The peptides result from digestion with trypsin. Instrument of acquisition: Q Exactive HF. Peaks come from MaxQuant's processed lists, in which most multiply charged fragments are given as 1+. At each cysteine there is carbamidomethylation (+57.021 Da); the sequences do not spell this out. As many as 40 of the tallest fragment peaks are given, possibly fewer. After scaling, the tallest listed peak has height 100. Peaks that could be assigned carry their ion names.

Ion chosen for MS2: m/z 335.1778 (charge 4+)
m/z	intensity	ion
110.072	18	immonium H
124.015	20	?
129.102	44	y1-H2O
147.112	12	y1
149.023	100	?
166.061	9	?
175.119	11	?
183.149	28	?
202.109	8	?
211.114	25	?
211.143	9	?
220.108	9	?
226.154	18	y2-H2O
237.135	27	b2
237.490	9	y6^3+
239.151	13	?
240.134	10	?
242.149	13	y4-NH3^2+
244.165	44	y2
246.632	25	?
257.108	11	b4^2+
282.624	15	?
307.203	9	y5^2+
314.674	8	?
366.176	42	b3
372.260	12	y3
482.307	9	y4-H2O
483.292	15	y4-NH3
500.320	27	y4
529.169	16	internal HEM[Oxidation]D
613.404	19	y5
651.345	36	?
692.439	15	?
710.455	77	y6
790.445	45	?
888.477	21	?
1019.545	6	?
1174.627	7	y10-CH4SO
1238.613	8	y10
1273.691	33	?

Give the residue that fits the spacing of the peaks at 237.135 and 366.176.
Observed difference: 129.041. Matching residue: glutamate (E). Residue mass: 129.043.

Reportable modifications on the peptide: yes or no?
Yes, report oxidation on M4.

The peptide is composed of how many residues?
Its length is 11 residues.

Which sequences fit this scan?
VHEM[Oxidation]DPLQKPK
Est. probability: 99%

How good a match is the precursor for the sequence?
The mass error is +0.9 ppm, as the calculated m/z is 335.1775.